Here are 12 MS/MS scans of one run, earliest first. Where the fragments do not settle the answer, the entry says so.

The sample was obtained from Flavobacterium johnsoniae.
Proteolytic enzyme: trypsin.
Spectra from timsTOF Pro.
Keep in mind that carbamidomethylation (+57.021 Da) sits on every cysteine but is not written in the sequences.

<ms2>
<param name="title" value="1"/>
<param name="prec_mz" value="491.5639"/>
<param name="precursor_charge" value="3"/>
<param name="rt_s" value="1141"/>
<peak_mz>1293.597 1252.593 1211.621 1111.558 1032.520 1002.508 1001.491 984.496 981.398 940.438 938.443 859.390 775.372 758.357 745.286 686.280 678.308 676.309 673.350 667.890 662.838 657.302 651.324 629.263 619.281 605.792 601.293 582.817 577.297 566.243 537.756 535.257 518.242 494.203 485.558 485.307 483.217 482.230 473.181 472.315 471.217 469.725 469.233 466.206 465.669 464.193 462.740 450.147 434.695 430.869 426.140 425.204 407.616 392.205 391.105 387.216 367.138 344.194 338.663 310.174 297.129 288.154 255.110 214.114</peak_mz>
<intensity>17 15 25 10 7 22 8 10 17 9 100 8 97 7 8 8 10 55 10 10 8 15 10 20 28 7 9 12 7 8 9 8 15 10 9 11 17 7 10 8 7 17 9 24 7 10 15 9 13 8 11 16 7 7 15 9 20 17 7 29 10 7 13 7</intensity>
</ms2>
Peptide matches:
1) YGTNVYVGHGDYK, confident, 99%
Modified residues: none | Error: -2.3 ppm | Protein: Uncharacterized lipoprotein YddW, UPF0748 family (SAMN05444388_102369, A0A1M5J3A6) | Measured neutral mass: 1471.670 Da | Residues whose order the peaks leave open: Y1-G2, T3-V5, Y12-K13
Peak labels: 310.174 = y2 | 425.204 = y3 | 482.230 = y4 | 619.281 = y5 | 676.309 = y6 | 775.372 = y7 | 938.443 = y8 | 469.725 = y8^2+ | 1252.593 = y11 | 535.257 = b5 | 758.357 = y7-NH3 | 485.558 = parent-H2O^3+ | 367.138 = int. GHGD | 473.181 = int. HGDY

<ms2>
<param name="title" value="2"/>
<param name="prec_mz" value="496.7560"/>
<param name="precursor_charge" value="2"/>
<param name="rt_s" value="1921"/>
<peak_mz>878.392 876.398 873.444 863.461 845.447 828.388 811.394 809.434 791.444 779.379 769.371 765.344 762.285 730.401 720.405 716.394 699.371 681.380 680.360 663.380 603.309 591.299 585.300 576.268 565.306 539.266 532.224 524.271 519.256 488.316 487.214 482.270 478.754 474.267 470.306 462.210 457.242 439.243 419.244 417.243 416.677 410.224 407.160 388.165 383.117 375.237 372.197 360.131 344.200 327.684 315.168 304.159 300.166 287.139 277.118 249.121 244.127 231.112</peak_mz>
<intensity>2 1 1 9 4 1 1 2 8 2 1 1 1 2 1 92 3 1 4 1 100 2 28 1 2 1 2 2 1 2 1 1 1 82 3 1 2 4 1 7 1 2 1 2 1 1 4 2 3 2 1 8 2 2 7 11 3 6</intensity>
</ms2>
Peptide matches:
1) EFLEGIER, confident, 99%
Modified residues: none | Error: -0.0 ppm | Protein: DNA mismatch repair protein MutS (mutS, A5FJ63) | Measured neutral mass: 991.497 Da | Residues whose order the peaks leave open: E7-R8
Peak labels: 304.159 = y2 | 417.243 = y3 | 474.267 = y4 | 603.309 = y5 | 716.394 = y6 | 863.461 = y7 | 277.118 = b2 | 576.268 = b5 | 457.242 = y4-NH3 | 585.300 = y5-H2O | 699.371 = y6-NH3 | 845.447 = y7-H2O | 249.121 = a2

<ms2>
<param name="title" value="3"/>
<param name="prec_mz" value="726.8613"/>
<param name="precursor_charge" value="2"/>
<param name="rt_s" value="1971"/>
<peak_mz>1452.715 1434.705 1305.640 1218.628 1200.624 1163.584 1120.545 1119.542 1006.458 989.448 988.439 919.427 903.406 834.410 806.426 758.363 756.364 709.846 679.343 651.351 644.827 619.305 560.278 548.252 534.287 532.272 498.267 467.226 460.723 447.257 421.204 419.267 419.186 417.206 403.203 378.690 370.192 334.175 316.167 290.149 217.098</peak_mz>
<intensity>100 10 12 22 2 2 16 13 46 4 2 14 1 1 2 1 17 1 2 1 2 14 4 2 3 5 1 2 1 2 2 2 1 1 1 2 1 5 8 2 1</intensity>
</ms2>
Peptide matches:
1) FSVISYHSLEDR, confident, 99%
Modified residues: none | Error: +2.4 ppm | Protein: Ribosomal RNA small subunit methyltransferase H (rsmH, A5FIX6) | Measured neutral mass: 1451.708 Da | Residues whose order the peaks leave open: D11-R12
Peak labels: 290.149 = y2 | 419.186 = y3 | 532.272 = y4 | 619.305 = y5 | 756.364 = y6 | 378.690 = y6^2+ | 919.427 = y7 | 1006.458 = y8 | 1119.542 = y9 | 560.278 = y9^2+ | 1218.628 = y10 | 1305.640 = y11 | 334.175 = b3 | 447.257 = b4 | 534.287 = b5 | 834.410 = b7 | 1163.584 = b10 | 988.439 = y8-H2O | 989.448 = y8-NH3 | 1200.624 = y10-H2O | 217.098 = b2-H2O | 316.167 = b3-H2O | 679.343 = b6-H2O | 419.267 = a4 | 1452.715 = parent | 467.226 = int. HSLE | 1120.545 = y9 iso1

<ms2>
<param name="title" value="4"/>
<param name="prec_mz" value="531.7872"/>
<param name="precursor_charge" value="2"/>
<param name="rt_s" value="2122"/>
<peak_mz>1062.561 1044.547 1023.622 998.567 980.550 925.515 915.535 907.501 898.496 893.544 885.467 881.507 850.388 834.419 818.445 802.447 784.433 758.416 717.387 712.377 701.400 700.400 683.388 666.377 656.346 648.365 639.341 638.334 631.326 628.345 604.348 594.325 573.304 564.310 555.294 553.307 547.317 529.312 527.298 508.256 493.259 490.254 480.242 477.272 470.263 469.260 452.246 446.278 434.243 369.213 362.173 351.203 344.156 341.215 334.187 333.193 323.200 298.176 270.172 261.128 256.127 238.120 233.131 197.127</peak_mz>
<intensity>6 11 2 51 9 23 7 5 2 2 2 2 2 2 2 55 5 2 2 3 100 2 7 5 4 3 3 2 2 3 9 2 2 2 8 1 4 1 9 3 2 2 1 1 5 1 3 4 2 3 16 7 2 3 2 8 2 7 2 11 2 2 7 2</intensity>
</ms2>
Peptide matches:
1) M(ox)LTPGTLWK, confident, 99%
Modified residues: oxidation on M1 | Error: +1.8 ppm | Measured neutral mass: 1061.560 Da | Residues whose order the peaks leave open: G5-T6, W8-K9
Peak labels: 333.193 = y2 | 446.278 = y3 | 604.348 = y5 | 701.400 = y6 | 351.203 = y6^2+ | 802.447 = y7 | 915.535 = y8 | 261.128 = b2 | 362.173 = b3 | 529.312 = y4-H2O | 683.388 = y6-H2O | 784.433 = y7-H2O | 898.496 = y8-NH3 | 197.127 = b2-CH4SO | 298.176 = b3-CH4SO | 712.377 = b7-H2O | 233.131 = a2 | 1062.561 = parent | 369.213 = int. LTPG | 555.294 = int. PGTLW

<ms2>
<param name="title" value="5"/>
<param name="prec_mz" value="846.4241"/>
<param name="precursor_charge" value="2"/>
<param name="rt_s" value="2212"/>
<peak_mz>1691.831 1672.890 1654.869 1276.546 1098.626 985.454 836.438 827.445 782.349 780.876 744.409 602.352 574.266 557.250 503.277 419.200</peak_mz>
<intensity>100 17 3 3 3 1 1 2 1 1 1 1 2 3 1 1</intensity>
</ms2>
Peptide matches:
1) RFDTFDTTYEIVGK, fairly confident, 90%
Modified residues: none | Error: +7.9 ppm | Measured neutral mass: 1690.834 Da | Residues whose order the peaks leave open: R1-D3, T4-D6, T7-Y9, I11-K14
Peak labels: 419.200 = b3 | 782.349 = b6 | 574.266 = b9^2+ | 1276.546 = b10 | 1691.831 = parent

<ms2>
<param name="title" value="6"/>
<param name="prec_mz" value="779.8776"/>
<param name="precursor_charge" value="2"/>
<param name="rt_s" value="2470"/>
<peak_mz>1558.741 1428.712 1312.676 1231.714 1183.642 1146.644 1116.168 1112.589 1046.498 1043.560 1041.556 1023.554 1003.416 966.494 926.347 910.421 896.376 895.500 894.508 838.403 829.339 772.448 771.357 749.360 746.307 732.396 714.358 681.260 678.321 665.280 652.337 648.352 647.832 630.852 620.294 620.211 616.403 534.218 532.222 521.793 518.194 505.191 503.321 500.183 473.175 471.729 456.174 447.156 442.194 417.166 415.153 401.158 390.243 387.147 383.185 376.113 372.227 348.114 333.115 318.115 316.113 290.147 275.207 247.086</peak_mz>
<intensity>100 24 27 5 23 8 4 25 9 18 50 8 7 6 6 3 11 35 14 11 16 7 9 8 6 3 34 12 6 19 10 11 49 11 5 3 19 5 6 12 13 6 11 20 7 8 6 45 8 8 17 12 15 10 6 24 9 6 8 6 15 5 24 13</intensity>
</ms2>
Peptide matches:
1) MDEAAFYDLIDKK, confident, 99%
Modified residues: none | Error: +1.4 ppm | Measured neutral mass: 1557.741 Da | Residues whose order the peaks leave open: Y7-D8, I10-D11
Peak labels: 275.207 = y2 | 503.321 = y4 | 616.403 = y5 | 894.508 = y7 | 1041.556 = y8 | 1112.589 = y9 | 1183.642 = y10 | 1312.676 = y11 | 714.358 = y12^2+ | 376.113 = b3 | 447.156 = b4 | 518.194 = b5 | 372.227 = y3-H2O | 1023.554 = y8-H2O | 647.832 = y11-H2O^2+ | 500.183 = b5-H2O | 771.357 = parent-NH3^2+ | 1558.741 = parent | 316.113 = int. DEA

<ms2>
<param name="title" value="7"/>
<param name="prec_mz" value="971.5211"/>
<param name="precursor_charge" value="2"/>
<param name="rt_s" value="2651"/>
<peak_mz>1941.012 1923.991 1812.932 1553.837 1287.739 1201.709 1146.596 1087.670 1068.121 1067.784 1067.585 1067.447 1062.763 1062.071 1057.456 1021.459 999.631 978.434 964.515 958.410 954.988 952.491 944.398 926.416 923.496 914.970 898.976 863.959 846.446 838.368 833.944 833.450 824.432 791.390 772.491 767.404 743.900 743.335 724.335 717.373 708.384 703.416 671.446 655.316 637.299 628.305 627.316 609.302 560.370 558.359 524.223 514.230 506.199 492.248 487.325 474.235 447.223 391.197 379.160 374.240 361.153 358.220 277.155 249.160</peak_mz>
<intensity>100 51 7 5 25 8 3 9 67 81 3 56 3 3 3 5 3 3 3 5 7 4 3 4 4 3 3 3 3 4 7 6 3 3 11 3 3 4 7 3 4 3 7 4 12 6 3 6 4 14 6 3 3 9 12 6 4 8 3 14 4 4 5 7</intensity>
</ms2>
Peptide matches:
1) IYNTYSNSNLTLALNIK, confident, 99%
Modified residues: none | Error: +3.6 ppm | Protein: Phosphodiesterase (Fjoh_0351, A5FN29) | Measured neutral mass: 1941.028 Da | Residues whose order the peaks leave open: S6-S8, N15-K17
Peak labels: 374.240 = y3 | 487.325 = y4 | 558.359 = y5 | 671.446 = y6 | 772.491 = y7 | 999.631 = y9 | 1287.739 = y12 | 833.450 = y15^2+ | 914.970 = y16^2+ | 277.155 = b2 | 391.197 = b3 | 492.248 = b4 | 655.316 = b5 | 1057.456 = b9 | 717.373 = y13-NH3^2+ | 767.404 = y14-H2O^2+ | 824.432 = y15-H2O^2+ | 474.235 = b4-H2O | 637.299 = b5-H2O | 724.335 = b6-H2O | 838.368 = b7-H2O | 249.160 = a2 | 627.316 = a5 | 361.153 = int. YNT-H2O | 379.160 = int. YNT

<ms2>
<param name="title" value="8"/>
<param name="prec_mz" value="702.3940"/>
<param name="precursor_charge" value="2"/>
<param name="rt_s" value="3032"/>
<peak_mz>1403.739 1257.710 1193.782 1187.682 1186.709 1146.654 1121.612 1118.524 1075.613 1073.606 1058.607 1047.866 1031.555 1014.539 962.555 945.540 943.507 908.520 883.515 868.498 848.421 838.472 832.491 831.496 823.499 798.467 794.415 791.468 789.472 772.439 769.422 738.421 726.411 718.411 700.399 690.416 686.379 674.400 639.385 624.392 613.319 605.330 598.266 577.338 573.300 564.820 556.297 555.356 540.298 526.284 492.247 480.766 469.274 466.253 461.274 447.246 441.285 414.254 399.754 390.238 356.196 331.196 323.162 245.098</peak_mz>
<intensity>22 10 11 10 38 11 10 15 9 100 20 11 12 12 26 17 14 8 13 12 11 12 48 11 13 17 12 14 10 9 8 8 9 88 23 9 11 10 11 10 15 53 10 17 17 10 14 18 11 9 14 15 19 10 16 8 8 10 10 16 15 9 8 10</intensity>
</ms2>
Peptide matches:
1) LLYASGLINQIAQ, confident, 99%
Modified residues: none | Error: -6.1 ppm | Protein: Outer membrane protein, cobalt-zinc-cadmium efflux system (SAMN05444388_11472, A0A1M5UNJ6) | Measured neutral mass: 1402.773 Da | Residues whose order the peaks leave open: L1-Y3, S5-G6, I11-A12
Peak labels: 331.196 = y3 | 573.300 = y5 | 686.379 = y6 | 943.507 = y9 | 1014.539 = y10 | 390.238 = b3 | 461.274 = b4 | 605.330 = b6 | 718.411 = b7 | 831.496 = b8 | 945.540 = b9 | 1073.606 = b10 | 1257.710 = b12 | 700.399 = b7-H2O | 690.416 = a7 | 469.274 = int. LINQ

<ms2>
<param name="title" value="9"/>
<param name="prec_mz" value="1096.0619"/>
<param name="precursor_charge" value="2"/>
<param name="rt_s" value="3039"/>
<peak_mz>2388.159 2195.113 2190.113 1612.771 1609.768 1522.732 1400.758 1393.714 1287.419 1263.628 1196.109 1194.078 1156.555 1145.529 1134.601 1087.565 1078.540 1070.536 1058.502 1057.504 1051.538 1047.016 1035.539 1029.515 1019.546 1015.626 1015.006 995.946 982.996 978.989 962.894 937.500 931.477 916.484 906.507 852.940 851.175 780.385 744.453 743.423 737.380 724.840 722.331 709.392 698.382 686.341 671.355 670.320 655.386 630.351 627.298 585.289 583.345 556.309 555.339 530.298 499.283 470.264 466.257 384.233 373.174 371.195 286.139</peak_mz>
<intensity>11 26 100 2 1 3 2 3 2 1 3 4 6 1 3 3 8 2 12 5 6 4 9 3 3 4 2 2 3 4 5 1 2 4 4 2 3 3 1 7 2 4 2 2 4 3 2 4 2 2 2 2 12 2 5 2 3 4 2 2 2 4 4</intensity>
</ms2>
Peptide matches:
1) VEGLALSEEEVEYLNNLAAK, fairly confident, 90%
Modified residues: none | Error: +1.7 ppm | Protein: Phosphoribosylformylglycinamidine synthase (purL, A5FAQ1) | Measured neutral mass: 2190.109 Da | Residues whose order the peaks leave open: V1-G3, L4-A5, S7-E10, Y13-L14, N15-K20
Peak labels: 630.351 = y6 | 906.507 = y8 | 1035.539 = y9 | 1134.601 = y10 | 286.139 = b3 | 470.264 = b5 | 583.345 = b6 | 1057.504 = b10 | 1156.555 = b11 | 499.283 = y5-NH3 | 1087.565 = parent-NH3^2+

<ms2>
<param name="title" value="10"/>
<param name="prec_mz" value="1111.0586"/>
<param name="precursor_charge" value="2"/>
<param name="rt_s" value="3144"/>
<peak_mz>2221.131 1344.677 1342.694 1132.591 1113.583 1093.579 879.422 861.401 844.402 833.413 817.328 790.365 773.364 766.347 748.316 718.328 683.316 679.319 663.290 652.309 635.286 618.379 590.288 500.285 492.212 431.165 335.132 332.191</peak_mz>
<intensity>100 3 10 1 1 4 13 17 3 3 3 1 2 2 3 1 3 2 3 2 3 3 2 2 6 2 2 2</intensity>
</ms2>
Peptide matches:
1) YGNTTAASIPIALTEAWEQGK, tentative, 60%
2) something else, tentative, 40%
Measured neutral mass: 2220.103 Da
Peak labels: 332.191 = y3 | 1342.694 = y12 | 335.132 = b3 | 766.347 = b8 | 879.422 = b9 | 748.316 = b8-H2O | 861.401 = b9-H2O

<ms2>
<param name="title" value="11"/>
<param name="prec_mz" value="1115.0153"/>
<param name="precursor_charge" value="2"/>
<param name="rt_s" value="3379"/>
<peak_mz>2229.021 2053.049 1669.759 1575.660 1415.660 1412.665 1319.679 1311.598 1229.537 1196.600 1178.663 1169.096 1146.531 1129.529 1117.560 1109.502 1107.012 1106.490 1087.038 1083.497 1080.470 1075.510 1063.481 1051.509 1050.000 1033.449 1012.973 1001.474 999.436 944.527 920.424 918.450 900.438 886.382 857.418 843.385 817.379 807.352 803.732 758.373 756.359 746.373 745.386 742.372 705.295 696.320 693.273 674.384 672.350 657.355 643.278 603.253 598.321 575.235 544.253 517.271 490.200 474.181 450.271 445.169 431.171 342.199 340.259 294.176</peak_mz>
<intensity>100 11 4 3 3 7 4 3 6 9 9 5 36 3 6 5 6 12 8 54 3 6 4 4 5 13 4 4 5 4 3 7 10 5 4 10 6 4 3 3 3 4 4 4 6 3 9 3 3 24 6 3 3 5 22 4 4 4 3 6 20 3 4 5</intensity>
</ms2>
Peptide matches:
1) SDDIILCTDLPEDATEFFK, confident, 99%
Modified residues: only the fixed ones | Error: -1.5 ppm | Protein: Phosphodiesterase (Fjoh_0351, A5FN29) | Measured neutral mass: 2228.016 Da | Residues whose order the peaks leave open: S1-I4, P11-E12, A14-F17, F18-K19
Peak labels: 294.176 = y2 | 742.372 = y6 | 857.418 = y7 | 1083.497 = y9 | 1196.600 = y10 | 1311.598 = y11 | 1412.665 = y12 | 843.385 = y14^2+ | 431.171 = b4 | 544.253 = b5 | 657.355 = b6 | 817.379 = b7 | 1033.449 = b9 | 1146.531 = b10 | 1106.490 = parent-NH3^2+ | 2229.021 = parent | 340.259 = int. IIL | 342.199 = int. DII

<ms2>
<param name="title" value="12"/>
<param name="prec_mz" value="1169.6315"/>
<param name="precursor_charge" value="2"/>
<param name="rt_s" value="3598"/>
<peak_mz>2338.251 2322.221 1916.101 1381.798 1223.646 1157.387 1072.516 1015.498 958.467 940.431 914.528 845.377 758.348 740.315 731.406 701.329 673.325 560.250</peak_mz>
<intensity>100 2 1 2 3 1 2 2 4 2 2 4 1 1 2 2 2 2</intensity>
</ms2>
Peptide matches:
1) YGGFYLGSIGGPAAILAQDNILK, fairly confident, 90%
Modified residues: none | Error: +4.9 ppm | Measured neutral mass: 2337.248 Da | Residues whose order the peaks leave open: Y1-L6, P12-I15, L16-K23
Peak labels: 914.528 = y8 | 701.329 = b6 | 758.348 = b7 | 845.377 = b8 | 958.467 = b9 | 1015.498 = b10 | 1072.516 = b11 | 2338.251 = parent